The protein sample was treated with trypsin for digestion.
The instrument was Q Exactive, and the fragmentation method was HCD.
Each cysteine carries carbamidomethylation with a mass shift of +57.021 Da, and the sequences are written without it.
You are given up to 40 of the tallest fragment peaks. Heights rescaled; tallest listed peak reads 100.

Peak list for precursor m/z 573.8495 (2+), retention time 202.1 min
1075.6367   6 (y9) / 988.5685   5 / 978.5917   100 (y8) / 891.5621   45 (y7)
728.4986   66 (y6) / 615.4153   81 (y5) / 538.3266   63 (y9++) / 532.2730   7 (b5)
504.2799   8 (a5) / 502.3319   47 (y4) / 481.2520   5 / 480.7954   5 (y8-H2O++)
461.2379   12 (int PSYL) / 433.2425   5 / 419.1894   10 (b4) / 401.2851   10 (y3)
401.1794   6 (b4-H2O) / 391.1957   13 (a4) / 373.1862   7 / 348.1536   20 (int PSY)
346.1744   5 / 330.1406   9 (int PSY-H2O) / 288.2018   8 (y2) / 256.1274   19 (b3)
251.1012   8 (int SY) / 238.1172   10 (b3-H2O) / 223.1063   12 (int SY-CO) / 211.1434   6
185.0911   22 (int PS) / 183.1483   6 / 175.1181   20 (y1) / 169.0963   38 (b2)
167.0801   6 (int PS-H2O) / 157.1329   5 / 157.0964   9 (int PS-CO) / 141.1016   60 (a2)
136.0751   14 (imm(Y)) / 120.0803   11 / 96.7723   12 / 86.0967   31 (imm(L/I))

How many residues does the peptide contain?
It has 10 residues.

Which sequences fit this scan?
1) APSYLLTLIR: 99%

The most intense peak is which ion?
The identity of the m/z 978.5917 peak is y8: the last 8 residues (SYLLTLIR), charge 1+.

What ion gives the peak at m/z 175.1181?
Peak at m/z 175.1181, assigned y1: the last residue (R), charge 1+.

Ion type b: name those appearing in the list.
b2, b3, b4 and b5.